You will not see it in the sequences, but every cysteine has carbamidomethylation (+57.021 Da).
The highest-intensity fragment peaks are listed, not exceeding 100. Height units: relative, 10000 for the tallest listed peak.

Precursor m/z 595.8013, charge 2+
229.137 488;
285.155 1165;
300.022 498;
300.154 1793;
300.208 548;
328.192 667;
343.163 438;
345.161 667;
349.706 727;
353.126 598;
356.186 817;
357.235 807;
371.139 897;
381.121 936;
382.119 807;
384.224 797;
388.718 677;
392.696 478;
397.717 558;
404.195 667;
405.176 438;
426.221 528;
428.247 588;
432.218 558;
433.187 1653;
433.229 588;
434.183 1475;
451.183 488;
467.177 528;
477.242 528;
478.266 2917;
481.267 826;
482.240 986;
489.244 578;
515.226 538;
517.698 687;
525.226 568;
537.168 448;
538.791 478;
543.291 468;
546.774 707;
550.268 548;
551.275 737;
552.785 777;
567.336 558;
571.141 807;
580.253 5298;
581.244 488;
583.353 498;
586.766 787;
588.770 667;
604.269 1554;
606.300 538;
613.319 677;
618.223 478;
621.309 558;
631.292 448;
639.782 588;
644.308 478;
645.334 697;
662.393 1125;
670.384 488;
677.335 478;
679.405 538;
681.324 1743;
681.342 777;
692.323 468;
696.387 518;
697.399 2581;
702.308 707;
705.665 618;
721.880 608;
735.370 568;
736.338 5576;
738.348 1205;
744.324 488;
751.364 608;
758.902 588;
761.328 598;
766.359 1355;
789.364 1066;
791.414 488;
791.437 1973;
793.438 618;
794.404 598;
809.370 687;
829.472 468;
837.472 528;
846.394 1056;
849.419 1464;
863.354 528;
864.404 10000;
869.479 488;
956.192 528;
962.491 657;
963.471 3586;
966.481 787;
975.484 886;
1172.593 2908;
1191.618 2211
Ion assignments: 285.155: VGAG internal | 384.224: b5 | 404.195: y8++ | 433.187: y4 | 482.240: y10++ | 580.253: y5 | 736.338: y7 | 864.404: y9 | 963.471: y10
Putative IDs:
  AGVVGAGVFGGYH	almost certain, 99%
Modified residues: none; Molecular formula: C55H79N15O15; Monoisotopic mass: 1189.5880 Da; Matched intensity: 29%; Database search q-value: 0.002; From protein: MviM-like NAD-dependent oxidoreductase (CCNA_02094, A0A0H3CB32); Position in protein: 7-19; Taxon: Caulobacter vibrioides; Precursor neutral mass: 1189.588 Da; Cleavage: one end was not made by the enzyme; Order not shown by the fragments: A1-V3, G7-V8, G10-H13

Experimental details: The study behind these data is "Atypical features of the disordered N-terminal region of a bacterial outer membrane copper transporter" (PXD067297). Sample origin: Caulobacter vibrioides NA1000. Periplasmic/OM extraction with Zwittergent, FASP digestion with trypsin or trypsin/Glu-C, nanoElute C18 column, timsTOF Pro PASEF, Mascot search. The sample: strain: NA1000; medium: PYE. The proteins underwent trypsin digestion. These spectra were measured on timsTOF Pro.